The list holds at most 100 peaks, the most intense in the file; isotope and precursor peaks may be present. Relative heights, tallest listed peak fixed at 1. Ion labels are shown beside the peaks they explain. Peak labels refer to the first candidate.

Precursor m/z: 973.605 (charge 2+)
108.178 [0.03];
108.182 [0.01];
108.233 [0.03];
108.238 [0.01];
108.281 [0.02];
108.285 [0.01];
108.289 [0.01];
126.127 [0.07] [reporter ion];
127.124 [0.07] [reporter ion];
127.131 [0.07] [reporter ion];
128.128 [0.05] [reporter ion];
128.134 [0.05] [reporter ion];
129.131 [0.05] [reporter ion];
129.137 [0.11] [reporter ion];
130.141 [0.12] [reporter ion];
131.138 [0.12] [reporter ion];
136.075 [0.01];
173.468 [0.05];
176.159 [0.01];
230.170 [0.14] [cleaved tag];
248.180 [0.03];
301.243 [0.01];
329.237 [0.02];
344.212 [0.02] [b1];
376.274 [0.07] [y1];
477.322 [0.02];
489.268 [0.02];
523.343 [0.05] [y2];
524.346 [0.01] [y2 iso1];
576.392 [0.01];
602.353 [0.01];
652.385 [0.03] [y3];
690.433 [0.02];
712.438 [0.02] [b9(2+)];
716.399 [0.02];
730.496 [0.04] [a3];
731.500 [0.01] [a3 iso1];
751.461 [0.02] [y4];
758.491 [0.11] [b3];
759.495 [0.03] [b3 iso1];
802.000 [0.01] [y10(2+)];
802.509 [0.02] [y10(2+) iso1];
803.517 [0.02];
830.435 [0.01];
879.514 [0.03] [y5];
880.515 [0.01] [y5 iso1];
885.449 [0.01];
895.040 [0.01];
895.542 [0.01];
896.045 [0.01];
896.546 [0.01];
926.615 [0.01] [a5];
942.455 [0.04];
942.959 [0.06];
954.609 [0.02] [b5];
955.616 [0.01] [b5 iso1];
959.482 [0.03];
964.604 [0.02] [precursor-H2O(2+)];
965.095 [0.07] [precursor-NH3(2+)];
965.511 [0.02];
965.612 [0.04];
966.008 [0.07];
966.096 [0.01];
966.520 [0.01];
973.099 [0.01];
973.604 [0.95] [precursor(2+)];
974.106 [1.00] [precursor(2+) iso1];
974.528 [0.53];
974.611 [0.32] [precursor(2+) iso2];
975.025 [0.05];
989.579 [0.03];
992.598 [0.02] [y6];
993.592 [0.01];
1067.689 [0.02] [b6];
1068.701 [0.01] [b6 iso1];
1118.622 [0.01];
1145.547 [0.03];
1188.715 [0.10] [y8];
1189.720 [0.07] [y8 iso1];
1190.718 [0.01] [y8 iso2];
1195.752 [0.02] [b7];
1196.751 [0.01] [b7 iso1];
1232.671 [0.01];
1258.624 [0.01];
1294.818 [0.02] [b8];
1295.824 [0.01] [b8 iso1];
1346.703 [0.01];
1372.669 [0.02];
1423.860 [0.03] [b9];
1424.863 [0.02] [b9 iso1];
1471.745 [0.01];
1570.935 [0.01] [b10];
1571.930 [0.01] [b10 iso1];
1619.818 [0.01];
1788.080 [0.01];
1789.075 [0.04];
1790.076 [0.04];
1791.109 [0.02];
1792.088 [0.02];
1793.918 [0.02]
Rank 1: (tmt)-NGK(tmt)PVIQVEFK(tmt) [secure, 99%]
Explained intensity: 72% | Backbone bonds with an ion: 8 of 10 | Protein: Heat shock protein 70-like protein (CTHT_0007430, G0RYP6) | Order not shown by the fragments: G2-K3, P4-V5
Looks chimeric with: (tmt)-VC(cam)LNNEGELNVTK(tmt), 2+, precursor 974.53. Ions: y2 477.322; b2 489.268; y3 576.392; b3 602.353; y4 690.433; b4 716.399; y5 803.517; b5 830.435; b6 959.482; y7 989.579; y8 1118.622; b8 1145.547; y9 1232.671; b9 1258.624; y10 1346.703; b10 1372.669; b11 1471.745; y12 1619.818

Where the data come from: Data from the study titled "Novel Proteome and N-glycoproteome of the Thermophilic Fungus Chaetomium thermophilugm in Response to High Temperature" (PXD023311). Derived from Thermochaetoides thermophila. enzyme=trypsin. The peptide ions were fragmented by HCD; the mass spectrometer was Q Exactive Plus.